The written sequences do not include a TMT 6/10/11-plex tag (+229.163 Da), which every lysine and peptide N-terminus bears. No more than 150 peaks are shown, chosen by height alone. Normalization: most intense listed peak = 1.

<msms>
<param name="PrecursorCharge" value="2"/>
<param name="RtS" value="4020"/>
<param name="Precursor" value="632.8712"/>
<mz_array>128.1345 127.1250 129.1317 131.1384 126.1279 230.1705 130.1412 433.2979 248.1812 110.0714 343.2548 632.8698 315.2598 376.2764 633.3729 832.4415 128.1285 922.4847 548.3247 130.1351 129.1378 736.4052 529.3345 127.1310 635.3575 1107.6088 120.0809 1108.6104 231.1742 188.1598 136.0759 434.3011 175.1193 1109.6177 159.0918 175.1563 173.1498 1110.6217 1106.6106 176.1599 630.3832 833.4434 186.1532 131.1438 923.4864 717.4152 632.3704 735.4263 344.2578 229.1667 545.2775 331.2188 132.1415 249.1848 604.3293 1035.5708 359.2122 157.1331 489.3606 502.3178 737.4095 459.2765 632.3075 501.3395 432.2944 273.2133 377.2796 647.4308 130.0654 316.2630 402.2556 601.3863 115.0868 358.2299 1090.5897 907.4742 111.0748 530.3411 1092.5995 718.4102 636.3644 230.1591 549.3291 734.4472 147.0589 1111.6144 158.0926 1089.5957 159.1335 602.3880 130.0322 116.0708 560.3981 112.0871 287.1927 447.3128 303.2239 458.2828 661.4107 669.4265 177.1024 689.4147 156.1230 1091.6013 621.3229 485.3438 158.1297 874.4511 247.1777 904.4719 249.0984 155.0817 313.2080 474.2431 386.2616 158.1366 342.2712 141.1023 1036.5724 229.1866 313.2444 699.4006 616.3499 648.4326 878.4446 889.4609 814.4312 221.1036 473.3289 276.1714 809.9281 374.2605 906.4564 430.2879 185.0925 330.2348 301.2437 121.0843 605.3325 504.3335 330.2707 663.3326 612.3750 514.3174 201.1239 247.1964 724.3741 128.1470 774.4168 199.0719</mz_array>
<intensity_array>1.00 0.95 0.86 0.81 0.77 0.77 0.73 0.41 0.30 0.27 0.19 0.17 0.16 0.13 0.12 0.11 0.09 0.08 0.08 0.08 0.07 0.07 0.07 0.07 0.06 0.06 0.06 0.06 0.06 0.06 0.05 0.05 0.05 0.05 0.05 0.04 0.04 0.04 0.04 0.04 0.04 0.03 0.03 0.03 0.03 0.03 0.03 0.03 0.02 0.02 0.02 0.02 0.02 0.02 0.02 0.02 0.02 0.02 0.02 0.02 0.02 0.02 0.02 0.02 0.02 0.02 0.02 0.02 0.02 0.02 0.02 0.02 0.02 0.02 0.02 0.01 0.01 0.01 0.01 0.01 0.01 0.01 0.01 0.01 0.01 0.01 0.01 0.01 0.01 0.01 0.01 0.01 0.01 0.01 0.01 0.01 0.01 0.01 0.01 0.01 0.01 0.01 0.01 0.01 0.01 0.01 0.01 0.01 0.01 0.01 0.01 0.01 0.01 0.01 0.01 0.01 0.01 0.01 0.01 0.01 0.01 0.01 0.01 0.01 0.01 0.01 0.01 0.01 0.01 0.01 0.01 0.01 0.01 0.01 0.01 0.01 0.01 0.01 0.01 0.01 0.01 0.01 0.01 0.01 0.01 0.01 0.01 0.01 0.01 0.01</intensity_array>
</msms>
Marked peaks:
376.2764 → y1
433.2979 → y2
548.3247 → y3
635.3575 → y4
736.4052 → y5
922.4847 → y6
343.2548 → b1
529.3345 → b2
630.3832 → b3
717.4152 → b4
832.4415 → b5
889.4609 → b6
904.4719 → y6-H2O
612.3750 → b3-H2O
699.4006 → b4-H2O
814.4312 → b5-H2O
315.2598 → a1
501.3395 → a2
689.4147 → a4
632.8698 → precursor++
159.0918 → immonium W
230.1705 → tag ion
126.1279 → tag reporter
127.1250 → tag reporter
127.1310 → tag reporter
128.1285 → tag reporter
128.1345 → tag reporter
129.1317 → tag reporter
129.1378 → tag reporter
130.1351 → tag reporter
130.1412 → tag reporter
131.1384 → tag reporter
131.1438 → tag reporter
132.1415 → tag reporter 13C
231.1742 → tag ion 13C
316.2630 → a1 13C
344.2578 → b1 13C
377.2796 → y1 13C
434.3011 → y2 13C
530.3411 → b2 13C
549.3291 → y3 13C
633.3729 → precursor++ 13C
636.3644 → y4 13C
737.4095 → y5 13C
833.4434 → b5 13C
923.4864 → y6 13C
Rank 1: IWTSN(deam)GK, high, 99%
Mods: deamidation on N5
Precursor error: +3.9 ppm
Share of listed intensity explained: 78%
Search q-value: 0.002
Protein match: Lysine-specific histone demethylase 2 (KDM1B, Q8NB78)
Protein positions: 116-122
Species: Homo sapiens
Neutral mass: 1263.728 Da

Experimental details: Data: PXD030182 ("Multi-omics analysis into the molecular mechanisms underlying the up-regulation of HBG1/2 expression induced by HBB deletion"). This one is from Homo sapiens. FASP trypsin digestion, 6-plex TMT labelling, HPLC peptide fractionation, TiO2 phosphopeptide enrichment; nano-LC (EASY-nLC 1000) C18 gradient with formic acid/acetonitrile, Orbitrap Exploris 480, DDA top-15 HCD. Experimental condition: strain: HUDEP2; material: cells; mixed conditions: wild type and HBB knockout. Digested with trypsin. Dissociation method: HCD.